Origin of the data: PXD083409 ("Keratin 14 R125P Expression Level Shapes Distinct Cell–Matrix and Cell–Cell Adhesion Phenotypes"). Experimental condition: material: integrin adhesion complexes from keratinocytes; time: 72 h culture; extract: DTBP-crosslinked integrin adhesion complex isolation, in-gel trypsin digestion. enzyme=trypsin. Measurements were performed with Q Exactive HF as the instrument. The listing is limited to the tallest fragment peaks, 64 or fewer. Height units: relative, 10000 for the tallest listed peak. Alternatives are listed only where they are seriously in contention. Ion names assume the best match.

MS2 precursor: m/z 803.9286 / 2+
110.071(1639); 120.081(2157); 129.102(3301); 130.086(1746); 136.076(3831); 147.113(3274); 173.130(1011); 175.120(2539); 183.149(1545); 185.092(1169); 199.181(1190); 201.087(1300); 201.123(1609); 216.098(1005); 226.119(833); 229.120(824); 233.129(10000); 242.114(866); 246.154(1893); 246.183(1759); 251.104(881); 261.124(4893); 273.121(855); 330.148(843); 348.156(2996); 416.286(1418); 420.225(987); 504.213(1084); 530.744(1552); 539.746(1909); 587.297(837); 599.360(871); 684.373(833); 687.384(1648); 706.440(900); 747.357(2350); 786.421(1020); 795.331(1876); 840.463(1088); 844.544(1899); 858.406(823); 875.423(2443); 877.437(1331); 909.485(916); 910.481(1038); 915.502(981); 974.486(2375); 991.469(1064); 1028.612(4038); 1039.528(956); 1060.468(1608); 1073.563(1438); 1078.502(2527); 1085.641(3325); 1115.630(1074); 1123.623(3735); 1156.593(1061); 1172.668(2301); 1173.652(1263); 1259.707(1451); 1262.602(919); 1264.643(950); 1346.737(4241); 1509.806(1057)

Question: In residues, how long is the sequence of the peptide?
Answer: It has 16 residues.

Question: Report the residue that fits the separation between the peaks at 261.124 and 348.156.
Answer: The gap comes to 87.032. The residue that fits is serine (S), residue mass 87.032.

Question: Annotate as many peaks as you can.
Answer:
* 147.113 = y1
* 246.183 = y2
* 416.286 = y4
* 844.544 = y8
* 1028.612 = y10
* 1085.641 = y11
* 1172.668 = y12
* 1259.707 = y13
* 1346.737 = y14
* 1509.806 = y15
* 261.124 = b2
* 348.156 = b3
* 1078.502 = b11
* 1262.602 = b13
* 129.102 = y1-H2O
* 130.086 = y1-NH3
* 330.148 = b3-H2O
* 504.213 = b5-H2O
* 1060.468 = b11-H2O
* 233.129 = a2
* 185.092 = int(PS)
* 242.114 = int(SGP)
* 251.104 = int(YS)
* 599.360 = int(PFALAV)
* 120.081 = imm(F)
* 136.076 = imm(Y)

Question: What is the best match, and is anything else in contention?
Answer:
1. PYSSSGPSPFALAVVK	secure, 99%